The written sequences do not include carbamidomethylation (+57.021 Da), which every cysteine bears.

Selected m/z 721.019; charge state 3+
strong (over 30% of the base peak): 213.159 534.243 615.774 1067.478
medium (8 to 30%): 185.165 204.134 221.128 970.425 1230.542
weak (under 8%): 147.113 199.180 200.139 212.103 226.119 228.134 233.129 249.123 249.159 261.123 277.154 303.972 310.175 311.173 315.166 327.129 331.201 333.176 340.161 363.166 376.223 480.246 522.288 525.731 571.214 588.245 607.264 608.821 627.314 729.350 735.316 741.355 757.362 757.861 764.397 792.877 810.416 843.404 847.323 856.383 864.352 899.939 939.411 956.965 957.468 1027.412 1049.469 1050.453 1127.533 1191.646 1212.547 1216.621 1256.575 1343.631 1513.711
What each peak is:
y1: 147.113
a2: 221.128
b2: 249.123
y2: 310.175
b3: 363.166
y13²⁺: 757.362
y13²⁺ 13C: 757.861
y14²⁺: 792.877
y6: 810.416
y15²⁺: 843.404
y16²⁺: 899.939
y17²⁺: 956.965
y17²⁺ 13C: 957.468
y9: 1127.533
y10: 1256.575
y13: 1513.711
Peptide call: TFNLTAGSLESTEHTYVYK (probable)
Modifications: none | Calculated monoisotopic mass: 2160.0375 Da | Intensity explained: 13% | Backbone bonds with an ion: 10 of 18 | Source protein: Pyridoxal-dependent decarboxylase domain-containing protein 1 (PDXDC1, A7MBC2) | Residues: 663-681 | Neutral mass: 2160.035 Da
Likely co-fragmented peptide: VLYPNDNFFEGK/2 at m/z 721.85, with y2 204.134, b2 213.159, y3 333.176, b3 376.223, y4 480.246, y5 627.314, y6 741.355, y7 856.383, y8 970.425, y9 1067.478, y10 1230.542, y11 1343.631

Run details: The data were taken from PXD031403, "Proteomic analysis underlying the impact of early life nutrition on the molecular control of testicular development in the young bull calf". Derived from Bos taurus. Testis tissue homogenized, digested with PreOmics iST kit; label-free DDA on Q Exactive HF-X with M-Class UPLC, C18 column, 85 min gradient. The sample: material: testes parenchyma. The digest was prepared with trypsin. The technique used to fragment the peptides was HCD.